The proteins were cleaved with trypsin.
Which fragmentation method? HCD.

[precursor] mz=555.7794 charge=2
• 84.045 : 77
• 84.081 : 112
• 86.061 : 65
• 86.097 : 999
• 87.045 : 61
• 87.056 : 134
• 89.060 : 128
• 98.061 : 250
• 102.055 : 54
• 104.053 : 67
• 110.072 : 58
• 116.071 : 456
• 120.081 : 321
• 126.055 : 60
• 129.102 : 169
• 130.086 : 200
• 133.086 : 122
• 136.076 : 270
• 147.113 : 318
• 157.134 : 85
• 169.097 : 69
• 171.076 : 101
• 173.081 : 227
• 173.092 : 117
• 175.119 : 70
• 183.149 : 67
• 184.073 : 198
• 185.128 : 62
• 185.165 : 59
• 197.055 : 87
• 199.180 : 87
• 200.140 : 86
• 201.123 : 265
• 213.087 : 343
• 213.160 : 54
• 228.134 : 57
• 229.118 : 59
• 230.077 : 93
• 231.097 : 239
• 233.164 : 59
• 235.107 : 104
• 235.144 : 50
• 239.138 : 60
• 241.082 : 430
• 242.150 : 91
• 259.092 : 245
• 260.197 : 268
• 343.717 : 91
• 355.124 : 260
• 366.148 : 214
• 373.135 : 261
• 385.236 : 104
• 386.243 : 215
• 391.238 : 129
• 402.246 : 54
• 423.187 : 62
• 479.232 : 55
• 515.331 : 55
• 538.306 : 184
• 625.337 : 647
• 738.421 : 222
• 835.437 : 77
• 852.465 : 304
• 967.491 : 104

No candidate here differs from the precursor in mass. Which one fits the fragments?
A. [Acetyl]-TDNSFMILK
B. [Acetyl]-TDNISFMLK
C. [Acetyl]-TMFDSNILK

B; [Acetyl]-TDNISFMLK.

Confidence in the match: 0.99
Interpreted peaks:
m/z 86.097: imm(L/I)
m/z 625.337: y5+
m/z 116.071: a1+
m/z 241.082: b2-H2O+
m/z 120.081: imm(F)
m/z 147.113: y1+
m/z 852.465: y7+
m/z 260.197: y2+
m/z 201.123: internal-IS
m/z 373.135: b3+
m/z 355.124: b3-H2O+
m/z 259.092: b2+
m/z 231.097: a2+
m/z 738.421: y6+
m/z 366.148: internal-SFM
m/z 130.086: y1-NH3+
m/z 538.306: y4+
m/z 129.102: y1-H2O+
m/z 87.056: imm(N)
m/z 391.238: y3+
m/z 84.081: imm(K-NH3)
m/z 967.491: y8+
m/z 235.107: internal-SF
m/z 230.077: internal-DN
m/z 200.140: internal-NI-CO
m/z 835.437: y7-NH3+
m/z 104.053: imm(M)
m/z 228.134: internal-NI
m/z 479.232: internal-ISFM